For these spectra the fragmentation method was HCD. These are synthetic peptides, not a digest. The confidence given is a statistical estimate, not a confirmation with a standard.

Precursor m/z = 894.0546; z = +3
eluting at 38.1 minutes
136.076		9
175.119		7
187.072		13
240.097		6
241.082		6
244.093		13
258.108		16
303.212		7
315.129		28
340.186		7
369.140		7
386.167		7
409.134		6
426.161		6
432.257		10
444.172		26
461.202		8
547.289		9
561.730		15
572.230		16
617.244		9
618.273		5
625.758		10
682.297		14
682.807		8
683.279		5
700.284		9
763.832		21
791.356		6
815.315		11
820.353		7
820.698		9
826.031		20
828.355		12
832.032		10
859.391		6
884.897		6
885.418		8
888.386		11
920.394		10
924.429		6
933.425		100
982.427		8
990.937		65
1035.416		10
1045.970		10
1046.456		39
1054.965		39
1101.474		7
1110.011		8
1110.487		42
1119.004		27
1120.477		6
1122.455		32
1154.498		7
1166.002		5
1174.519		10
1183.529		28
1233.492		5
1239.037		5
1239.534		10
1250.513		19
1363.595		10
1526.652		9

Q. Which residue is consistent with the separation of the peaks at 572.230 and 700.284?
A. The observed gap, 128.054, agrees with the residue mass of glutamine (Q), 128.059.

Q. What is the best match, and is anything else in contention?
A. ADQEQQDPLEYLQSDEEDDEKR
Assignment confidence: confident

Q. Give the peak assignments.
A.
933.425 → y15²⁺
990.937 → y16²⁺
1110.487 → y18-NH3²⁺
1046.456 → y17-NH3²⁺
1054.965 → y17²⁺
1122.455 → y9
1183.529 → y19²⁺
315.129 → b3
1119.004 → y18²⁺
444.172 → b4
763.832 → y12²⁺
1250.513 → y10
258.108 → QE internal
572.230 → b5
561.730 → y9²⁺
682.297 → y11²⁺
187.072 → b2
244.093 → DQ internal
828.355 → y13²⁺
815.315 → b7
888.386 → precursor-NH3³⁺
625.758 → y10²⁺
1045.970 → y17-H2O²⁺
432.257 → y3
1239.534 → y20-NH3²⁺ M+1
1363.595 → y11
1174.519 → y19-H2O²⁺
832.032 → y20³⁺
1035.416 → y8
920.394 → y7
617.244 → y10-NH3²⁺
136.076 → immonium Y
700.284 → b6
547.289 → y4
1526.652 → y12
982.427 → y16-NH3²⁺
1154.498 → b10
175.119 → y1
340.186 → PLE internal
303.212 → y2
386.167 → QEQ internal
426.161 → b4-H2O
884.897 → y14²⁺
791.356 → y6
240.097 → QE-H2O internal
1233.492 → y10-NH3
1239.037 → y20-NH3²⁺